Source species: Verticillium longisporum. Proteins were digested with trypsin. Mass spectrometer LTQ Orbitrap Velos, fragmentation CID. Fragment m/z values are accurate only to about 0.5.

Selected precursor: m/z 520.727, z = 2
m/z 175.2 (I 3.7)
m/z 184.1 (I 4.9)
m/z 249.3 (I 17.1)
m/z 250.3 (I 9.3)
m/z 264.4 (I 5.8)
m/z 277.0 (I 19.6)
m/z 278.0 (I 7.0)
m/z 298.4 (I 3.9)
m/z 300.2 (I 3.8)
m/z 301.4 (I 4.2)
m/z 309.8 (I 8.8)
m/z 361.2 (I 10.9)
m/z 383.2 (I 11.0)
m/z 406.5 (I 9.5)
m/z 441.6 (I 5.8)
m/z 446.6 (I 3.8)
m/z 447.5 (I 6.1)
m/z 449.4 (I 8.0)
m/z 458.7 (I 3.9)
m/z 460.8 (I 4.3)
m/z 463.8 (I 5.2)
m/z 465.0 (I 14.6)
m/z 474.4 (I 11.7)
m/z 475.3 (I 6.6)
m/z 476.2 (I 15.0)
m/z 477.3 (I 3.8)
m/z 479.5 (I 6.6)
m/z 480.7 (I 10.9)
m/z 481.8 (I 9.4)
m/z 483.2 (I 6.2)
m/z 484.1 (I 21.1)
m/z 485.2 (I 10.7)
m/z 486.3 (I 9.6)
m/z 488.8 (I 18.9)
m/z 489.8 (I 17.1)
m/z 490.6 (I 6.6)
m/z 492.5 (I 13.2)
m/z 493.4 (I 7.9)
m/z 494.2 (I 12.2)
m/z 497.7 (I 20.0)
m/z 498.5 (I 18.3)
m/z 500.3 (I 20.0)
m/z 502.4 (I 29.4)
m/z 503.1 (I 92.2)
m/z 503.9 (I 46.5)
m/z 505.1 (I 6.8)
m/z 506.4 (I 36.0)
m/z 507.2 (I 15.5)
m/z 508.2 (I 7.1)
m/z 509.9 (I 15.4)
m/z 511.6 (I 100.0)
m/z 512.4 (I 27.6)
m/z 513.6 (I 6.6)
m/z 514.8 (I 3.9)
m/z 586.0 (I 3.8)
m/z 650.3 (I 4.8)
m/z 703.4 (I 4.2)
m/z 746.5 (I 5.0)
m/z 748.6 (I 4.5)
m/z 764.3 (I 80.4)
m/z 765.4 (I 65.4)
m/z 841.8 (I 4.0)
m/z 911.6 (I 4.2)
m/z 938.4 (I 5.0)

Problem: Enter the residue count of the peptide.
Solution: A total of 8 residues.

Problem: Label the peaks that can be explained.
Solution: 175.2 = y(1) | 361.2 = y(3) | 650.3 = y(5) | 764.3 = y(6) | 277.0 = b(2) | 249.3 = a(2) | 511.6 = prec-H2O²⁺

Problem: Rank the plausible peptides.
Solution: IYNC(cam)EGER
Probability correct: 99%

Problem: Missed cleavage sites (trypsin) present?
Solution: Count: 0.

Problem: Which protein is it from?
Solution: Cyanovirin-N domain-containing protein (BN1723_008364, A0A0G4NRF8), residues 287 to 294 (other genes whose proteins hold it: 3).

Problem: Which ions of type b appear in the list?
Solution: b2.